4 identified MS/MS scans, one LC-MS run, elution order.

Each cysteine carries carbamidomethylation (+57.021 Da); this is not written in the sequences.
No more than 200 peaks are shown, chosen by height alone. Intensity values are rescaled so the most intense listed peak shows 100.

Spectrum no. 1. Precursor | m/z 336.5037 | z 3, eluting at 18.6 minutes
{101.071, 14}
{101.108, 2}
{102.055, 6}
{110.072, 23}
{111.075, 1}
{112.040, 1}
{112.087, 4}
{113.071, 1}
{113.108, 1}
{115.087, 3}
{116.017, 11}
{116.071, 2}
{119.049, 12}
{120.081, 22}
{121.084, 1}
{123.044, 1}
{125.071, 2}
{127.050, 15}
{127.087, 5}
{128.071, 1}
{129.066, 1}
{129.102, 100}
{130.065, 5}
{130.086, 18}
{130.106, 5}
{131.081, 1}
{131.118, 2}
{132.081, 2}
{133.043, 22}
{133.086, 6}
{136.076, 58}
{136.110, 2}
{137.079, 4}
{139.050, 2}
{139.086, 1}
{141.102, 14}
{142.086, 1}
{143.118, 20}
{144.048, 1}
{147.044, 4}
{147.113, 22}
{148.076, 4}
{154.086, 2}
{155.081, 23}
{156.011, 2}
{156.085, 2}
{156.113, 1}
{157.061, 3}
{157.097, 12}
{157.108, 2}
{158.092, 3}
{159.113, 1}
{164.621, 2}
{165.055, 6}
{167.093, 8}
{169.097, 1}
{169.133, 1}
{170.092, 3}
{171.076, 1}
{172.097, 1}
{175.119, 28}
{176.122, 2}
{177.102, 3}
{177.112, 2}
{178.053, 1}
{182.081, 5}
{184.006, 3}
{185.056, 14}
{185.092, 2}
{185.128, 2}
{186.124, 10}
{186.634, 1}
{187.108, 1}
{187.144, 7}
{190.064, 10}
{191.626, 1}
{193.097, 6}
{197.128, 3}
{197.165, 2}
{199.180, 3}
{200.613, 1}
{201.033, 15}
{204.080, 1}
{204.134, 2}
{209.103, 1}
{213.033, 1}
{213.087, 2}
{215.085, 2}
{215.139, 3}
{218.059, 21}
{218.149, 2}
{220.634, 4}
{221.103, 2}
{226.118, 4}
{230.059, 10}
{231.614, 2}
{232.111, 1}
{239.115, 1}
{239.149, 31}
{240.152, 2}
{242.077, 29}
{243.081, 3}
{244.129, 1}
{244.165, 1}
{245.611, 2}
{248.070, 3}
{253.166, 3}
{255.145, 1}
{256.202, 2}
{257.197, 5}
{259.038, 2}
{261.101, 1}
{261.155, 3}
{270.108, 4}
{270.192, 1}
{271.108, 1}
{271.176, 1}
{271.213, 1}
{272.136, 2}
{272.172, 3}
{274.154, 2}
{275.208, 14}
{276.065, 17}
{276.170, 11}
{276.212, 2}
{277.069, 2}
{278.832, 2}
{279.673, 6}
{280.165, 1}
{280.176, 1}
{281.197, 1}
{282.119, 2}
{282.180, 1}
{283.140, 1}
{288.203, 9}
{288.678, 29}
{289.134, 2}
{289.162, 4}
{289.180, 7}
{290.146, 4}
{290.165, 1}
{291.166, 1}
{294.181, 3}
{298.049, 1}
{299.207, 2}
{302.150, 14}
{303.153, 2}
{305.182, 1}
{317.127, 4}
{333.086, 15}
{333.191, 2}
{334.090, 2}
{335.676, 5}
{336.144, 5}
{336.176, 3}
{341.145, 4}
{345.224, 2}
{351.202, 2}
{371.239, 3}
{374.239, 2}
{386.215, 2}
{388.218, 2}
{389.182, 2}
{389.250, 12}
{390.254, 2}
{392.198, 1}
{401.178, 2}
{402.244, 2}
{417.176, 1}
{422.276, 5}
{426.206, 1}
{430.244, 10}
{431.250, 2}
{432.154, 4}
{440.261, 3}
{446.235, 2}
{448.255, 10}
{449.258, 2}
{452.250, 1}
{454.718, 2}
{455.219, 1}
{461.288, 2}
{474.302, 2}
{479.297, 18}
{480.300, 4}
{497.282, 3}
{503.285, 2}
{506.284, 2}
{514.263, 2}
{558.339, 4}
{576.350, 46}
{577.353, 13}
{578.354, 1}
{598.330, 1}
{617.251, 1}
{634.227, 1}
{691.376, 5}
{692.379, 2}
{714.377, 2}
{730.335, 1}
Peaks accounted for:
147.113	y1 +K
275.208	y2 +K
422.276	y3 +F
479.297	y4 +G
576.350	y5 +P
288.678	y5^2
691.376	y6 +D
426.206	y7^2 +C
454.718	y8^2 +G
157.097	b2 +VG
317.127	b3 +C
432.154	b4 +D
130.086	y1-NH3
257.197	y2-H2O
461.288	y4-H2O
280.165	y5-NH3^2
139.086	b2-H2O
129.102	a2
289.134	a3
270.108	internal DPG
302.150	internal PGF
333.086	internal GCD
333.191	internal GFK
417.176	internal DPGF
430.244	internal PGFK
101.108	immonium K
120.081	immonium F
133.043	immonium C(cam)
121.084	immonium F isotope
130.106	a2 isotope
276.212	y2 isotope
289.180	y5^2 isotope
303.153	internal PGF isotope
334.090	internal GCD isotope
431.250	internal PGFK isotope
455.219	y8^2 isotope
480.300	y4 isotope
577.353	y5 isotope
578.354	y5 2nd isotope
692.379	y6 isotope
Proposed peptides:
- VGCDPGFKK	99%

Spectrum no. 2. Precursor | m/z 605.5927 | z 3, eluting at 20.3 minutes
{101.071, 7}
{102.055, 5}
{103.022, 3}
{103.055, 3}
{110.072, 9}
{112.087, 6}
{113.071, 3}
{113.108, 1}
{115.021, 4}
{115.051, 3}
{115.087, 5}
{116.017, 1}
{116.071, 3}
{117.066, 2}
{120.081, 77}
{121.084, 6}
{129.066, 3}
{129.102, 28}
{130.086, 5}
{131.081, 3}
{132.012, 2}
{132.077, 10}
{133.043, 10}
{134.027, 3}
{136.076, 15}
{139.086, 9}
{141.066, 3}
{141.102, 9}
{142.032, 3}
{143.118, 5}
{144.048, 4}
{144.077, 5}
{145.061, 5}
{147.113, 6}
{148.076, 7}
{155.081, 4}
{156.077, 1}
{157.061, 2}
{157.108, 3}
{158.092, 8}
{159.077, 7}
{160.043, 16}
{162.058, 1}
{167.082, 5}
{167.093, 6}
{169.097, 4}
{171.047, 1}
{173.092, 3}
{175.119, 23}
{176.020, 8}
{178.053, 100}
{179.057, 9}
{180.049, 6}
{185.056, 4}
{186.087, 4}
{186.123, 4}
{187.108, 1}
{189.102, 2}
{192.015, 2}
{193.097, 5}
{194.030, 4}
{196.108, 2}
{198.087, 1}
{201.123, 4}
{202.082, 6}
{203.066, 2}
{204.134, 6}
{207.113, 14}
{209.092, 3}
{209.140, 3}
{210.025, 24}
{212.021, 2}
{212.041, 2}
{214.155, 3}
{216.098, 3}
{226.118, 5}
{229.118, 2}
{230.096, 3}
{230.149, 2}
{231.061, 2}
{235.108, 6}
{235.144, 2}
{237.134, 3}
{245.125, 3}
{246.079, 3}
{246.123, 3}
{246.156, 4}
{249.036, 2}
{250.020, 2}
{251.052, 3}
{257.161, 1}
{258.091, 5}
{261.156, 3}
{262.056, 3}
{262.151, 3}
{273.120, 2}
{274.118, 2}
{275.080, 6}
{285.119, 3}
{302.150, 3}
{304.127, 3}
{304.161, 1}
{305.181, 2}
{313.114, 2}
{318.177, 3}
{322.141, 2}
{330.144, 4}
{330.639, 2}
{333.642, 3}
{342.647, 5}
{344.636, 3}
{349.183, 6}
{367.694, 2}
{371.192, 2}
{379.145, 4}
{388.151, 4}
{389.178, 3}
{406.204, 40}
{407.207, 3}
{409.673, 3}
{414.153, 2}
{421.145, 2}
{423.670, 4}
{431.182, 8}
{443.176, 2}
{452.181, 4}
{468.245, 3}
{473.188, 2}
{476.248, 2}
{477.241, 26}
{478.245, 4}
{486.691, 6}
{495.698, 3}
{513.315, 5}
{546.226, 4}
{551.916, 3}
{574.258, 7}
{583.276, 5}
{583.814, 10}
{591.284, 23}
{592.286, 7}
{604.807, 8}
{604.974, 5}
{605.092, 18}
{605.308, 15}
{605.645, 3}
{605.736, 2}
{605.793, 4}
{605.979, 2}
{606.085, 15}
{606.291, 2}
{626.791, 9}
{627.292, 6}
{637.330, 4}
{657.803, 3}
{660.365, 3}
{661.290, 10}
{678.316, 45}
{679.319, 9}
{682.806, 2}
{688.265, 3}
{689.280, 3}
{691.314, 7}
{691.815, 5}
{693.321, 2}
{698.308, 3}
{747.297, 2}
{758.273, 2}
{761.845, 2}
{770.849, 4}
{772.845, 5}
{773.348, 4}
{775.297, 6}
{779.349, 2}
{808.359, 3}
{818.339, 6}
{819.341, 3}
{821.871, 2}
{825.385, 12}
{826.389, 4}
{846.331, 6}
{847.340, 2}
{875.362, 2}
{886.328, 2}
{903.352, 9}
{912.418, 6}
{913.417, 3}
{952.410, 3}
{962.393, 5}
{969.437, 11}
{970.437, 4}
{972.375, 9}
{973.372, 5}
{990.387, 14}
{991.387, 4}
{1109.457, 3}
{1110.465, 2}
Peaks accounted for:
175.119	y1 +R
262.151	y2 +S
349.183	y3 +S
406.204	y4 +G
477.241	y5 +A
591.284	y6 +N
678.316	y7 +S
825.385	y8 +F
912.418	y9 +S
969.437	y10 +G
770.849	y15^2
275.080	b2 +NC
431.182	b3 +R
688.265	b5 +PC
344.636	b5^2
775.297	b6 +S
388.151	b6^2
846.331	b7 +A
423.670	b7^2
903.352	b8 +G
452.181	b8^2
990.387	b9 +S
495.698	b9^2
157.108	y1-H2O
158.092	y1-NH3
245.125	y2-NH3
389.178	y4-NH3
574.258	y6-NH3
661.290	y7-NH3
808.359	y8-NH3
952.410	y10-NH3
761.845	y15-H2O^2
414.153	b3-NH3
758.273	b6-NH3
379.145	b6-H2O^2
886.328	b8-NH3
443.176	b8-H2O^2
972.375	b9-H2O
486.691	b9-H2O^2
747.297	a6
818.339	a7
875.362	a8
962.393	a9
101.071	internal AG-CO
117.066	internal GS-CO
129.066	internal AG
131.081	internal SA-CO
141.066	internal SA-H2O
145.061	internal GS
159.077	internal SA
186.087	internal NA
198.087	internal SAG-H2O
202.082	internal SN
207.113	internal SF-CO
216.098	internal SAG
230.096	internal PC-CO
235.108	internal SF
258.091	internal PC
273.120	internal SNA
304.127	internal SFS-H2O
322.141	internal SFS
112.087	immonium R-NH3
120.081	immonium F
133.043	immonium C(cam)
121.084	immonium F isotope
407.207	y4 isotope
478.245	y5 isotope
592.286	y6 isotope
679.319	y7 isotope
819.341	a7 isotope
826.389	y8 isotope
847.340	b7 isotope
913.417	y9 isotope
970.437	y10 isotope
973.372	b9-H2O isotope
991.387	b9 isotope
Proposed peptides:
- NCRPCSAGSFSNAGSSR	99%

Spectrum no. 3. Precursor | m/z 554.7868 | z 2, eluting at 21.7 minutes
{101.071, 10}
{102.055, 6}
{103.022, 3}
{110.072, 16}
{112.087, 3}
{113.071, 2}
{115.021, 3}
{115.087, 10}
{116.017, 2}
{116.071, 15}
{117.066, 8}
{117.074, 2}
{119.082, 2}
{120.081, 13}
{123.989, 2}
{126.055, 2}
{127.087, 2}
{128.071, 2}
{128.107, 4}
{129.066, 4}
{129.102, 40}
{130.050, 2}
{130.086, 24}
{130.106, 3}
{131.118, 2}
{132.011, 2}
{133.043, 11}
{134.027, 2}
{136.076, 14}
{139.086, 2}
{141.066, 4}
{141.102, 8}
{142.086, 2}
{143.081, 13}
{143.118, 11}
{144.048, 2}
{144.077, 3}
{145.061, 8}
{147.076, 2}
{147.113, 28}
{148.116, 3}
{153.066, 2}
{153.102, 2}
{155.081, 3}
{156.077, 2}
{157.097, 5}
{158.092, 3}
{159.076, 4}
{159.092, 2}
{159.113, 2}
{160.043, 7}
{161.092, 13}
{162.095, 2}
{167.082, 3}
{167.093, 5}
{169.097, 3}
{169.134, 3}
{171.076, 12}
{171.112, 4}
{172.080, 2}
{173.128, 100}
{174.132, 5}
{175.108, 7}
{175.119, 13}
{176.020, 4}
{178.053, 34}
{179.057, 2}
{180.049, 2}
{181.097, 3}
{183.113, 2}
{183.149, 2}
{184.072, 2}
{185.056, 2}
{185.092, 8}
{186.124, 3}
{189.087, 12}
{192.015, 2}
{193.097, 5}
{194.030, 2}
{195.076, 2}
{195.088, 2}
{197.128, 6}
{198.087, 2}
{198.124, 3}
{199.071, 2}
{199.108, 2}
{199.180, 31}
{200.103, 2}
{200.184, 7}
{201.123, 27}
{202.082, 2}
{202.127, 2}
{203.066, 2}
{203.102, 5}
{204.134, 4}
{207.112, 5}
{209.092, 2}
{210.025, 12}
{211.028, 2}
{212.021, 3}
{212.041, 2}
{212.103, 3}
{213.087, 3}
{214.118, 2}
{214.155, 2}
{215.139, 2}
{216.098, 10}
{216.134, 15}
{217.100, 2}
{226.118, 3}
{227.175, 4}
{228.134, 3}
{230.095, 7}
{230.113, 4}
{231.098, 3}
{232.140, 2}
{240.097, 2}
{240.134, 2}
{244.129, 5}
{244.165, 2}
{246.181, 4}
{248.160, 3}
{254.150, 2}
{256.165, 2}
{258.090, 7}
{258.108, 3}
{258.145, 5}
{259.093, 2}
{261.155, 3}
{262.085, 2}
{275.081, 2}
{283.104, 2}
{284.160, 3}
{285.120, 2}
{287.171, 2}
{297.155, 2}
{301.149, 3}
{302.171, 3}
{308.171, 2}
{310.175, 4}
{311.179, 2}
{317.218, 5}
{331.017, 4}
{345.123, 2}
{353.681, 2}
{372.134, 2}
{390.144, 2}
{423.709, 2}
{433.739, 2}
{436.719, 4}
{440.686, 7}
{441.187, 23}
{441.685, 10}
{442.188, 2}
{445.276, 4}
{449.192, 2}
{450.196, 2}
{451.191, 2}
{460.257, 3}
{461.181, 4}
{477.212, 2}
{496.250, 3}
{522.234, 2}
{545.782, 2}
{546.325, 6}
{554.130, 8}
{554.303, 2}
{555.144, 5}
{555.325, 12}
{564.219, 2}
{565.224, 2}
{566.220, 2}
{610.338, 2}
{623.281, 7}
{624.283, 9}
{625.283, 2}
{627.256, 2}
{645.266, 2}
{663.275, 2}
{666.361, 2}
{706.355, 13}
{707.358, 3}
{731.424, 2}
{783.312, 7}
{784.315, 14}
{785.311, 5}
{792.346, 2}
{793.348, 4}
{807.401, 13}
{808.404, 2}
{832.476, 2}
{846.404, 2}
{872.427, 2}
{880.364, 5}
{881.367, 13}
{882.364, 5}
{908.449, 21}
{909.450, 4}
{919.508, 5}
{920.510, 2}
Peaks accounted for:
147.113	y1 +K
246.181	y2 +V
317.218	y3 +A
445.276	y4 +Q
546.325	y5 +T
706.355	y6 +C
353.681	y6^2
807.401	y7 +T
908.449	y8 +T
201.123	b2 +SL
302.171	b3 +T
129.102	y1-H2O
130.086	y1-NH3
183.113	b2-H2O
284.160	b3-H2O
173.128	a2
545.782	parent-H2O^2
301.149	internal TQA
372.134	internal CTQ-H2O
390.144	internal CTQ
461.181	internal CTQA
101.071	immonium Q
133.043	immonium C(cam)
130.106	y1-H2O isotope
148.116	y1 isotope
174.132	a2 isotope
202.127	b2 isotope
707.358	y6 isotope
808.404	y7 isotope
909.450	y8 isotope
Proposed peptides:
- SLTTCTQAVK	99%

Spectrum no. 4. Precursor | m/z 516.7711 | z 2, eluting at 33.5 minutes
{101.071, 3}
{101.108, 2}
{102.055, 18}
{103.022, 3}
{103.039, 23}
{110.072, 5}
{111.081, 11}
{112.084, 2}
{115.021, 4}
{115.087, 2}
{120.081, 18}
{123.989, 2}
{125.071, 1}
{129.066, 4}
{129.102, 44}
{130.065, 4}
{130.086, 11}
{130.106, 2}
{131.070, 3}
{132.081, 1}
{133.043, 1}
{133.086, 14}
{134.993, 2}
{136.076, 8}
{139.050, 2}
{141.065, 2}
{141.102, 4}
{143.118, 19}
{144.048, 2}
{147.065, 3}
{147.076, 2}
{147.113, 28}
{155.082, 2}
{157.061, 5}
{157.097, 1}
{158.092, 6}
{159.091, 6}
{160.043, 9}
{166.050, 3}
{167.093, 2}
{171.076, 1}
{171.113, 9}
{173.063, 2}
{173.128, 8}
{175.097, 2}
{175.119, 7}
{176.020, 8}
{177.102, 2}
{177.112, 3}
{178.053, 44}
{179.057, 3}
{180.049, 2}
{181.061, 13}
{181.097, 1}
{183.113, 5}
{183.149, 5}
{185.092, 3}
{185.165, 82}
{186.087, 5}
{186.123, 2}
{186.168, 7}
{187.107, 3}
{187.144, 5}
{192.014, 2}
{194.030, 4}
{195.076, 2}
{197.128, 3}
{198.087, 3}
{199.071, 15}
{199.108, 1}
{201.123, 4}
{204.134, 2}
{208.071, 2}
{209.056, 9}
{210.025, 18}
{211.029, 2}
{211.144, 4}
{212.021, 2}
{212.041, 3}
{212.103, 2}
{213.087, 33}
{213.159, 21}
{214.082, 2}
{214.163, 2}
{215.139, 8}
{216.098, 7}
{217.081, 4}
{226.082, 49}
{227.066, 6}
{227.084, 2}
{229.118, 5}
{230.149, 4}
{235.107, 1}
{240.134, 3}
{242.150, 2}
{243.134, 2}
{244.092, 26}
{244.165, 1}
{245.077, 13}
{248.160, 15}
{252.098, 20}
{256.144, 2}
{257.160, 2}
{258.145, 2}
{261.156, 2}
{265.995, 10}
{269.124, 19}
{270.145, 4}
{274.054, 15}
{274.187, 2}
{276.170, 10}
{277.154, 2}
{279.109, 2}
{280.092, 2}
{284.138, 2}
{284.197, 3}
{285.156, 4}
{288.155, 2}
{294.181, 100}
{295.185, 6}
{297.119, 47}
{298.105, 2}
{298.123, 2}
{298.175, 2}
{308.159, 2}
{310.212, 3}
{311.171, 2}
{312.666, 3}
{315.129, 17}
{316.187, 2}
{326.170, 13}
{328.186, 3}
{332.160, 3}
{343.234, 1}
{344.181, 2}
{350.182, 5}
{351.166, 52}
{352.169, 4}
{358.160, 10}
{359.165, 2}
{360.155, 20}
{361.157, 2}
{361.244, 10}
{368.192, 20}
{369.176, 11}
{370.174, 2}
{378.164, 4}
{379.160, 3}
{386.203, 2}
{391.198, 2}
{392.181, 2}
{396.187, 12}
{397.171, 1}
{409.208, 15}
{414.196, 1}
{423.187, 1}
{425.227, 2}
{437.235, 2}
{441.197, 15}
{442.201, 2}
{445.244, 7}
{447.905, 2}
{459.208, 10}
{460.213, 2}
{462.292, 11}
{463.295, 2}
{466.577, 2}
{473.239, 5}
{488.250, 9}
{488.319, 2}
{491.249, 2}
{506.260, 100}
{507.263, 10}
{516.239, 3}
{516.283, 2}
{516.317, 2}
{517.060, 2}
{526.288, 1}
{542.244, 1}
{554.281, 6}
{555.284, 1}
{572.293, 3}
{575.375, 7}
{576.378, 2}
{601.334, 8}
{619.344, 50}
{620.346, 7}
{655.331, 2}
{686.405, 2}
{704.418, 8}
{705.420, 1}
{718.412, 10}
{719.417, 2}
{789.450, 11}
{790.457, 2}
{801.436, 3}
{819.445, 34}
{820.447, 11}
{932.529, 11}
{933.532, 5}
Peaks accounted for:
147.113	y1 +K
294.181	y2 +F
409.208	y3 +D
506.260	y4 +P
619.344	y5 +L
718.412	y6 +V
789.450	y7 +A
244.092	b2 +EN
315.129	b3 +A
414.196	b4 +V
129.102	y1-H2O
130.086	y1-NH3
276.170	y2-H2O
277.154	y2-NH3
391.198	y3-H2O
392.181	y3-NH3
488.250	y4-H2O
601.334	y5-H2O
226.082	b2-H2O
227.066	b2-NH3
297.119	b3-H2O
298.105	b3-NH3
396.187	b4-H2O
397.171	b4-NH3
102.055	a1
216.098	a2
386.203	a4
284.197	internal AVL
285.156	internal NAV
310.212	internal VLP
326.170	internal LPD
360.155	internal PDF
473.239	internal LPDF
101.108	immonium K
120.081	immonium F
130.106	y1-H2O isotope
227.084	b2-H2O isotope
295.185	y2 isotope
298.123	b3-H2O isotope
361.157	internal PDF isotope
507.263	y4 isotope
620.346	y5 isotope
719.417	y6 isotope
790.457	y7 isotope
Proposed peptides:
- ENAVLPDFK	99%
Probable co-eluting peptide: VLDELTLTK, charge 2, m/z 516.30; its peaks: b2 213.159, y2 248.160, b3 328.186, y3 361.244, y4 462.292, y5 575.375, y6 704.418, y7 819.445, y8 932.529

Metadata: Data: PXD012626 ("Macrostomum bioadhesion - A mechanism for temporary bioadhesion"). Sample source (organism): Macrostomum lignano. The sample: strain: DV1; material: adhesive footprints. Peptides were produced with trypsin as the protease. Data were collected with HCD fragmentation on Q Exactive.